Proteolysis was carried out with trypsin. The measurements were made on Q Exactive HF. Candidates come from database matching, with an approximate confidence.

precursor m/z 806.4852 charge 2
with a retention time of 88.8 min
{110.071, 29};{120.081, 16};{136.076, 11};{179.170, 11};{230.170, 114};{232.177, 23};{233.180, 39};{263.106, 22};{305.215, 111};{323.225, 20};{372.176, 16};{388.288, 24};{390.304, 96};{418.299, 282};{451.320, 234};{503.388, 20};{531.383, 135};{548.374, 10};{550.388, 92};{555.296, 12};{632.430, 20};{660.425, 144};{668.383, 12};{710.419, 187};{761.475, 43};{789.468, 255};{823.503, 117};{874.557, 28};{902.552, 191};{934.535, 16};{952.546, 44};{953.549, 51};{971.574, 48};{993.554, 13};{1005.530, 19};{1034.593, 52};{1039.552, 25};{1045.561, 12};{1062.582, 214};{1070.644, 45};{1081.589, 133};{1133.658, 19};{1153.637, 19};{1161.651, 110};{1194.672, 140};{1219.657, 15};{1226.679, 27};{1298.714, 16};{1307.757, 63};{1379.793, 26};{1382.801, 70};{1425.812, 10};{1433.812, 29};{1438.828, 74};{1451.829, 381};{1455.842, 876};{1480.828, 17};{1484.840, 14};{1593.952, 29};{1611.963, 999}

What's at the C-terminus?
Lysine, i.e. K.

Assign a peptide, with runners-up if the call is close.
(+304.21)-LIEELC(+57.02)VK(+304.21)
Assignment confidence: 99%

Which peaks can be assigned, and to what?
| m/z | ion |
|---|---|
| 305.215 | whole tag |
| 372.176 | internal IEE |
| 390.304 | a1 |
| 418.299 | b1 |
| 451.320 | y1 |
| 503.388 | a2 |
| 531.383 | b2 |
| 550.388 | y2 |
| 632.430 | a3 |
| 660.425 | b3 |
| 710.419 | y3 |
| 761.475 | a4 |
| 789.468 | b4 |
| 823.503 | y4 |
| 874.557 | a5 |
| 902.552 | b5 |
| 934.535 | y5-H2O |
| 952.546 | y5 |
| 953.549 | y5 M+1 |
| 1034.593 | a6 |
| 1062.582 | b6 |
| 1081.589 | y6 |
| 1133.658 | a7 |
| 1161.651 | b7 |
| 1194.672 | y7 |
| 1611.963 | parent |

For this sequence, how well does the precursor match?
Error in ppm: -0.3 (calculated m/z 806.4854).